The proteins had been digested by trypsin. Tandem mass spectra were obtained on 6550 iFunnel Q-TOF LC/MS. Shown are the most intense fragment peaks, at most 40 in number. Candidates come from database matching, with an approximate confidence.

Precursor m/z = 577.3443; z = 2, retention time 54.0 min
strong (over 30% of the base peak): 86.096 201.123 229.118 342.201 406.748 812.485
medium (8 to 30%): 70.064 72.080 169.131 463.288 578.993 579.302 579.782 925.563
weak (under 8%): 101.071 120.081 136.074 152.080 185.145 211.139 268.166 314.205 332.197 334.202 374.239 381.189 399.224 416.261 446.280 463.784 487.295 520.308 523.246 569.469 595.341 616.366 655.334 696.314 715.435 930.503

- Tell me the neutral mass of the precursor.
  1152.674 Da, found by subtracting 1.00728 from the m/z and multiplying the difference by 2.

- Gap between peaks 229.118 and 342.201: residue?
  With a residue mass of 113.084, leucine or isoleucine (L/I) matches the gap of 113.083.

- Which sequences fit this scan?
  DLLPVLEGVAK
ID confidence: 99%
Alternatives: -

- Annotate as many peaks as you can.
    229.118 b2
  812.485 y8
  86.096 L/I immonium
  406.748 y8++
  342.201 b3
  201.123 a2
  463.288 y9++
  70.064 P immonium
  72.080 V immonium
  925.563 y9
  595.341 int. PVLEGV
  314.205 a3
  715.435 y7
  374.239 y4
  616.366 y6
  520.308 b5-H2O
  399.224 int. VLEG

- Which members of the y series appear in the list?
  y4, y6, y7, y8 and y9.